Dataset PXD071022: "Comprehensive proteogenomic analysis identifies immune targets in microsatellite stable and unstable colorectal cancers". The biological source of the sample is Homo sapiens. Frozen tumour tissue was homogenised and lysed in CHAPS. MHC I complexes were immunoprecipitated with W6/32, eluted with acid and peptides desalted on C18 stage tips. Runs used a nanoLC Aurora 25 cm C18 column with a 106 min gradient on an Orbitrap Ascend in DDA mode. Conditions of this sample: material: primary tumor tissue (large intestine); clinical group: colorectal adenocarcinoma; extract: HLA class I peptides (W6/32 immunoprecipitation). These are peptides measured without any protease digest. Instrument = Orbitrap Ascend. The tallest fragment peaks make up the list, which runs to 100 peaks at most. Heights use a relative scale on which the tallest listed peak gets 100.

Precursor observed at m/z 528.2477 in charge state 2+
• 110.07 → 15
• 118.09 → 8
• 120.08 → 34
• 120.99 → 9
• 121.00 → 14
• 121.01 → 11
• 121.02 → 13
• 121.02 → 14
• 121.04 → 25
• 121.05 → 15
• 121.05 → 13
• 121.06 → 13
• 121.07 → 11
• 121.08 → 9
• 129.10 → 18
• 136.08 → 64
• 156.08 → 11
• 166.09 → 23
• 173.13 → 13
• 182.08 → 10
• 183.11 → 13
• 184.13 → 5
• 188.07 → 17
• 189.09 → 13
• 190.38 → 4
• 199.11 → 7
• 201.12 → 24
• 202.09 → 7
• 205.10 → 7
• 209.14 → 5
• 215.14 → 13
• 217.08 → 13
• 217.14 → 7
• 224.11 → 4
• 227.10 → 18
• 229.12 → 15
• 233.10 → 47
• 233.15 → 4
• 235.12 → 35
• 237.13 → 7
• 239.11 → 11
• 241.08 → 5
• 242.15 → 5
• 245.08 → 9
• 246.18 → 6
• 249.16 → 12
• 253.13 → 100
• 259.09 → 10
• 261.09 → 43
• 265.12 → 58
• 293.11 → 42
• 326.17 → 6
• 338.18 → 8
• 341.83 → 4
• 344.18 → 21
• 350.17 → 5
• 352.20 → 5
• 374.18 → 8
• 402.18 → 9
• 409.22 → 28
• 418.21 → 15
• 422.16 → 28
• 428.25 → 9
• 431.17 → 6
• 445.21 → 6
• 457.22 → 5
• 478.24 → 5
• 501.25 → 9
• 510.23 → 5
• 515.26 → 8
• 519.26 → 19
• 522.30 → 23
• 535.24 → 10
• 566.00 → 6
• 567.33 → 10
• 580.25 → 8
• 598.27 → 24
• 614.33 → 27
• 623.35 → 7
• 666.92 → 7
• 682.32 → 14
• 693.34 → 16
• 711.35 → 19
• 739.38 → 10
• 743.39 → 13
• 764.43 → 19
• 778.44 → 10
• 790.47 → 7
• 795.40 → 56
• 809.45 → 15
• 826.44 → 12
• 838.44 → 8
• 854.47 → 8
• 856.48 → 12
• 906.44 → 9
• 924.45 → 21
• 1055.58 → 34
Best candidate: MELYTHVY
Confidence: 0.99
Alternatives: nothing close
Calculated mass: 1054.4794 Da | Precursor mass error: +1.4 ppm | Share of listed intensity explained: 23% | Bonds covered: 6 of 7 | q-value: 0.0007 | Precursor neutral mass: 1054.481 Da
Assigned peaks:
  182.08 y1
  418.21 y3
  519.26 y4
  682.32 y5
  795.40 y6
  924.45 y7
  261.09 b2
  374.18 b3
  501.25 y4-H2O
  906.44 y7-H2O
  233.10 a2
  338.18 internal-THV
  402.18 internal-YTH
  515.26 internal-LYTH
  110.07 immonium H
  136.08 immonium Y
Probably co-isolated: YEEILGVPH/2 at m/z 528.77, with y1 156.08, y2 253.13, b2 293.11, y3 352.20, y4 409.22, b3 422.16, y5 522.30, b4 535.24, y7 764.43